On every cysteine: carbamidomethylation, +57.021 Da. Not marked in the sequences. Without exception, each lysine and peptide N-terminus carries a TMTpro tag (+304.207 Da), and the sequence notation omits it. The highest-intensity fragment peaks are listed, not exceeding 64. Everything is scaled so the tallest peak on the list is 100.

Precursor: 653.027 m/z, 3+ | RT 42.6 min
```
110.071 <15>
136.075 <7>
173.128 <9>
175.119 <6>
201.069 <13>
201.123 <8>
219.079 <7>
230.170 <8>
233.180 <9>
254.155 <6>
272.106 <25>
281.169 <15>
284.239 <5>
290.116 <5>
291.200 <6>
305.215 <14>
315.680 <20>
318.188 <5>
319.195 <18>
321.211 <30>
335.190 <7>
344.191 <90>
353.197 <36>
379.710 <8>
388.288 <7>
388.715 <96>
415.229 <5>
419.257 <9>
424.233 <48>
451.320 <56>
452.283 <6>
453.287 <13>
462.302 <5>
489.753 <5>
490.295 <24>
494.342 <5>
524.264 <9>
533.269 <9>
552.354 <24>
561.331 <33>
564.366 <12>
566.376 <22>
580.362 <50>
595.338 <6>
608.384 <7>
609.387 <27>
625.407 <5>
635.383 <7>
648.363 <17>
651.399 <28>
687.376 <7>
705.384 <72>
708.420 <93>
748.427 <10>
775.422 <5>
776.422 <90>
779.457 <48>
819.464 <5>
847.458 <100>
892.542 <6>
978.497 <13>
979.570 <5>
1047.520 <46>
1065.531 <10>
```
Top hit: NAASGAAMSLAGAEK
Confidence: 0.99
PTMs: only the fixed ones | Matched intensity: 57% | Bond coverage: 14 of 14 | Measured neutral mass: 1956.059 Da | Specificity: one end was not made by the enzyme | Order not fixed by the main ion series: none
Peaks accounted for:
| m/z | ion |
|---|---|
| 173.128 | internal SL-CO |
| 201.069 | internal MS-H2O |
| 201.123 | internal SL |
| 219.079 | internal MS |
| 272.106 | internal AMS-H2O |
| 290.116 | internal AMS |
| 305.215 | whole tag |
| 419.257 | b1 |
| 451.320 | y1 |
| 462.302 | a2 |
| 490.295 | b2 |
| 561.331 | b3 |
| 580.362 | y2 |
| 648.363 | b4 |
| 651.399 | y3 |
| 687.376 | b5-H2O |
| 705.384 | b5 |
| 708.420 | y4 |
| 748.427 | a6 |
| 776.422 | b6 |
| 779.457 | y5 |
| 819.464 | a7 |
| 847.458 | b7 |
| 892.542 | y6 |
| 978.497 | b8 |
| 979.570 | y7 |
| 1047.520 | b9-H2O |
| 1065.531 | b9 |

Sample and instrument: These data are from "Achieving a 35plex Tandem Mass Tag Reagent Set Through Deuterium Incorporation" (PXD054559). The sample comes from Homo sapiens. Recorded for this sample: material: cells. Digest: trypsin. Fragmentation = HCD.